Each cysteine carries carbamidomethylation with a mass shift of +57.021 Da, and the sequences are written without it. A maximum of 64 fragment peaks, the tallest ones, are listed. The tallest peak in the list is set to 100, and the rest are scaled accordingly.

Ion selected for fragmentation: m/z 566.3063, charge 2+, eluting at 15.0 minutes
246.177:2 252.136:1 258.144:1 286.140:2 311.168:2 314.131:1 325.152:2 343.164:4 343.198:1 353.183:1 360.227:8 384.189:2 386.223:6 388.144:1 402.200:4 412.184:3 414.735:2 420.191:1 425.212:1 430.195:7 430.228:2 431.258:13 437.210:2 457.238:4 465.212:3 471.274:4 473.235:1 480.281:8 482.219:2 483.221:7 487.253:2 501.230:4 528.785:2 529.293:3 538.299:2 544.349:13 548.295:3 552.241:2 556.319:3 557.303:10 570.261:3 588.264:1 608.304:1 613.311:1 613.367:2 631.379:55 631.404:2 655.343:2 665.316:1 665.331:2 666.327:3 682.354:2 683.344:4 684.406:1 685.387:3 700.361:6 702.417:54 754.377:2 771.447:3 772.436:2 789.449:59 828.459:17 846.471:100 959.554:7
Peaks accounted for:
y3	360.227
y4	431.258
y5	544.349
y6	631.379
y7	702.417
y8	789.449
y9	846.471
y10	959.554
y10++	480.281
b3	286.140
b4	343.164
b5	430.195
b6	501.230
b7	588.264
y3-NH3	343.198
y6-H2O	613.367
y7-H2O	684.406
y7-NH3	685.387
y8-H2O++	386.223
y9-H2O	828.459
y9-H2O++	414.735
y10-H2O++	471.274
y11-H2O++	528.785
b4-H2O	325.152
b5-H2O	412.184
b6-H2O	483.221
b8-H2O	683.344
b9-H2O	754.377
a3	258.144
a5	402.200
a6	473.235
prec-H2O++	557.303
Sequence: GDLGSASIANVK - confident, 99%
Theoretical neutral mass: 1130.5932 Da | Explained intensity: 86% | Backbone bonds with an ion: 8 of 11 | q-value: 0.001

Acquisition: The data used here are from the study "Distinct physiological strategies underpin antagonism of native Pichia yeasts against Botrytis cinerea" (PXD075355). Species in the dataset: Pichia kudriavzevii and Pichia kluyveri. The sample: material: cells from culture; treatment: mono-culture. The peptides come from proteins digested with trypsin. Measurements were performed with timsTOF Pro as the instrument.